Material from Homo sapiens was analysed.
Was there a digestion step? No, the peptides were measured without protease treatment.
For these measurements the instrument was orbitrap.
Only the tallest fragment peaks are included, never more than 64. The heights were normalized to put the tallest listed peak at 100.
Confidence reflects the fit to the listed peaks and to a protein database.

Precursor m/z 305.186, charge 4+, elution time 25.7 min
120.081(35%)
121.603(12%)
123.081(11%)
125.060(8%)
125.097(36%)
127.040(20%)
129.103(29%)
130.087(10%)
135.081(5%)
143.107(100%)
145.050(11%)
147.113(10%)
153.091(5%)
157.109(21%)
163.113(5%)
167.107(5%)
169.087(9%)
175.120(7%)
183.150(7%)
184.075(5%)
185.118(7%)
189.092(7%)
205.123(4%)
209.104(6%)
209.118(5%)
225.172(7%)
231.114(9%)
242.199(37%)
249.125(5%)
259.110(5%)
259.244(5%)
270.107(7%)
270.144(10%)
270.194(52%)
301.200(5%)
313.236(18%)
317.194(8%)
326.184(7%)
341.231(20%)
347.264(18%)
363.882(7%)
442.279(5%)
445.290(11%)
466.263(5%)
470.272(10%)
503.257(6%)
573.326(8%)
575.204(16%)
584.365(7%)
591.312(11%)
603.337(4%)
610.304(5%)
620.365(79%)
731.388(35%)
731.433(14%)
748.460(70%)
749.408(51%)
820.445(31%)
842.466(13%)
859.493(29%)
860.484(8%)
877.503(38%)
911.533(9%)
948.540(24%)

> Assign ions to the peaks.
y1 (147.113), y4 (445.290), y5++ (301.200), y6 (748.460), y7 (877.503), y8 (948.540), b2 (270.194), b3 (341.231), b4 (470.272), y1-H2O (129.103), y1-NH3 (130.087), y5-NH3 (584.365), y6-NH3 (731.433), y7-H2O (859.493), y7-NH3 (860.484), y8-NH3++ (466.263), a2 (242.199), a3 (313.236), a4 (442.279), immonium F (120.081)

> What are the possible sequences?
{"RLAEFRAARK": "99%"}